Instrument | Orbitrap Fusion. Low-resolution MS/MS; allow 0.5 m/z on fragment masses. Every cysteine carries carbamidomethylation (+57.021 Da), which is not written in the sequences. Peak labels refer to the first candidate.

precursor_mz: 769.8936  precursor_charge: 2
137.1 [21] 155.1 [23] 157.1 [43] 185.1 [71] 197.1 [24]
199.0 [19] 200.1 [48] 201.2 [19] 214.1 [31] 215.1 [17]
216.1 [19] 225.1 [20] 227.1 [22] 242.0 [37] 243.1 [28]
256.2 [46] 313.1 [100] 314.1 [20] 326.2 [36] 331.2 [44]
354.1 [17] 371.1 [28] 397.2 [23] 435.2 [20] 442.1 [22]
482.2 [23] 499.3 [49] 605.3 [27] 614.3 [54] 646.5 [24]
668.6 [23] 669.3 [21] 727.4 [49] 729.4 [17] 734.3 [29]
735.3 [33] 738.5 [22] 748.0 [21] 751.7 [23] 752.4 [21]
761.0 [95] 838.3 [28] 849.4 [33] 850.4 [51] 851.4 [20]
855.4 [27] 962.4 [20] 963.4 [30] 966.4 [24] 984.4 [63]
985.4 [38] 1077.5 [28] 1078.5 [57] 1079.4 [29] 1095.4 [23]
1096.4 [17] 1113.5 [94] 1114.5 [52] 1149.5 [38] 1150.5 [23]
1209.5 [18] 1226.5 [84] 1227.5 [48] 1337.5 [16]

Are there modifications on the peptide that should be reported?
Yes (a heavy SILAC label on K13).

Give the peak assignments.
137.1	y1-H2O
155.1	y1
157.1	a2
185.1	b2
256.2	y2
313.1	b3
482.2	y4-NH3
499.3	y4
614.3	y5
727.4	y6
761.0	precursor-H2O^2
838.3	y7-NH3
855.4	y7
966.4	y8-H2O
984.4	y8
985.4	y8 13C
1095.4	y9-H2O
1096.4	y9-H2O 13C
1113.5	y9
1114.5	y9 13C
1209.5	y10-NH3
1226.5	y10
1227.5	y10 13C
1337.5	y11-NH3

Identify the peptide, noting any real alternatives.
IAQLEEQLDNETK[Label:13C(6)15N(2)] 99%

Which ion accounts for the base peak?
The peak at m/z 313.1 is the ion b3, which here means the first 3 residues (IAQ), charge 1+.

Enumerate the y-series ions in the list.
y1, y2, y4, y5, y6, y7, y8, y9 and y10.

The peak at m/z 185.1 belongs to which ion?
The peak at m/z 185.1 is the ion b2, which here means the first 2 residues (IA), charge 1+.

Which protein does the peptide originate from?
Myosin-9 (MYH9, P35579), residues 1816 to 1828.